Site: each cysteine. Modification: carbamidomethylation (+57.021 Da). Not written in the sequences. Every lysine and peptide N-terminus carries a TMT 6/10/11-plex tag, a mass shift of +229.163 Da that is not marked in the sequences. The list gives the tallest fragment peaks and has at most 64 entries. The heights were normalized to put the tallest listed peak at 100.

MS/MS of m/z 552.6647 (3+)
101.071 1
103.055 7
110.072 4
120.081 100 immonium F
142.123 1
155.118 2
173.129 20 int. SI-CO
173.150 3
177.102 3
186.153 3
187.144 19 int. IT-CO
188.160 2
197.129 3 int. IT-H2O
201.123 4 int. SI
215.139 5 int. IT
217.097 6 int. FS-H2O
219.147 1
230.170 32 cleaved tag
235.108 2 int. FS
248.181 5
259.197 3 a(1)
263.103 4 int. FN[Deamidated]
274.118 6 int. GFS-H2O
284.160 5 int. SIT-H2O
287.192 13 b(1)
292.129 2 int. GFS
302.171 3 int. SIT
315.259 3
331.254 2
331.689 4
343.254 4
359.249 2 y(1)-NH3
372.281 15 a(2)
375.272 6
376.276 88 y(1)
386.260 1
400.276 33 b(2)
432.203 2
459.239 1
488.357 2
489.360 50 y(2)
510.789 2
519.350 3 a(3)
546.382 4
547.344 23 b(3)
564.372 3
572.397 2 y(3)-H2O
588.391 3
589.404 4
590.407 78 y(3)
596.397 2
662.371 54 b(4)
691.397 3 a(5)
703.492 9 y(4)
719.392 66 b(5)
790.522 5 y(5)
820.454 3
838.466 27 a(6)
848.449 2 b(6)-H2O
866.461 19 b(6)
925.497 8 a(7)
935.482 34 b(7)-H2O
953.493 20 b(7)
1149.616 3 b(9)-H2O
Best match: GIFN[Deamidated]GFSITLK
Conf.: very high, 99%
Modified residues: deamidation on N4
Formula: C73[13C]8H128N14[15N]2O20
Mass error: +1.4 ppm
Matched intensity: 91%
Measured neutral mass: 1654.972 Da

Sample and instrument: The sample material stems from Mus musculus. For digestion, trypsin was used. Spectra were recorded on Q Exactive using HCD fragmentation.